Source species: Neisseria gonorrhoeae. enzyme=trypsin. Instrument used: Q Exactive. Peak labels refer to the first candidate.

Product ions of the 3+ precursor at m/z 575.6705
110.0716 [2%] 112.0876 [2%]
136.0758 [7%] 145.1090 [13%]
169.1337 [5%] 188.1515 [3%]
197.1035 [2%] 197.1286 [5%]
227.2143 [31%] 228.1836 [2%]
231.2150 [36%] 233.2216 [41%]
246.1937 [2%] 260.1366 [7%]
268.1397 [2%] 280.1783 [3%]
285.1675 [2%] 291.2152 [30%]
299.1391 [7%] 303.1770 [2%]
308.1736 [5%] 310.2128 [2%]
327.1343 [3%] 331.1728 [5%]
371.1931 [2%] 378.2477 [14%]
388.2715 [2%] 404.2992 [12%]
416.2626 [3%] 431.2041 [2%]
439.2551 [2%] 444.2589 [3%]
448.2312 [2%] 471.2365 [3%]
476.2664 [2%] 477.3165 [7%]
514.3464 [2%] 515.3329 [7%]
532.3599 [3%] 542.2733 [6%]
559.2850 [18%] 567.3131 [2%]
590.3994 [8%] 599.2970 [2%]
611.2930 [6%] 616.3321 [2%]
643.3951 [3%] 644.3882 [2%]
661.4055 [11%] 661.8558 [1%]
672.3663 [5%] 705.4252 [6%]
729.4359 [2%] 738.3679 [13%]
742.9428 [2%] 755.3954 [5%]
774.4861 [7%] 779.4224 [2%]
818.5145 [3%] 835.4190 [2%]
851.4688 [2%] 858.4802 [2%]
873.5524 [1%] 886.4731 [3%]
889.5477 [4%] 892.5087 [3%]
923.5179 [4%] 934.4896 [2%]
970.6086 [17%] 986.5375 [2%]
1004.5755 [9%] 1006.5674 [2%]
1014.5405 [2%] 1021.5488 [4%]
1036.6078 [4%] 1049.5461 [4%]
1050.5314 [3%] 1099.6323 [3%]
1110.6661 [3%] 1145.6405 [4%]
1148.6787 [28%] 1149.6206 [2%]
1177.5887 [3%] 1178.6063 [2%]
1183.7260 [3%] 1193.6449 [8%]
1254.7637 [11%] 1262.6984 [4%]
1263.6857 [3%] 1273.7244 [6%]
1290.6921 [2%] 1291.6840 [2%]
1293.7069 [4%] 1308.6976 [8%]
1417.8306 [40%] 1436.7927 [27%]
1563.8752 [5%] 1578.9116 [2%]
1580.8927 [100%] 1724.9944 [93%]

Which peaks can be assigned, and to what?
- prec, 1724.9944
- y11, 1417.8306
- y1, 291.2152
- y7, 970.6086
- cleaved tag, 145.1090
- b5-NH3, 738.3679
- y2, 404.2992
- y10, 1254.7637
- y4, 661.4055
- b9, 1193.6449
- y5, 774.4861
- y3-NH3, 515.3329
- imm(Y), 136.0758
- b3, 542.2733
- b5, 755.3954
- b1, 308.1736
- y3, 532.3599
- b2, 471.2365
- y9, 1183.7260
- a1, 280.1783
- y4-H2O, 643.3951
- b7-NH3, 934.4896
- b4, 599.2970
- int YAGR, 448.2312
- b6-NH3, 835.4190
- y3-H2O, 514.3464
- b7^2, 476.2664
- int PVIEQ, 567.3131
- int PVIE, 439.2551
- int PVI, 310.2128
- int IEQ, 371.1931
- imm(R-NH3), 112.0876
- int AGR, 285.1675
- y6, 873.5524

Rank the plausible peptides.
[iTRAQ4plex]-YYAGRPVIEQIK[iTRAQ4plex]
Assignment confidence: confident
Alternative assignments: none close
Probably co-isolated: [iTRAQ4plex]-DALDLVSK[iTRAQ4plex]/2 at m/z 574.84, with b2 331.1728, y2 378.2477, b3 444.2589, y3 477.3165, b4 559.2850, y4 590.3994, b5 672.3663, y5 705.4252, y6 818.5145, y7 889.5477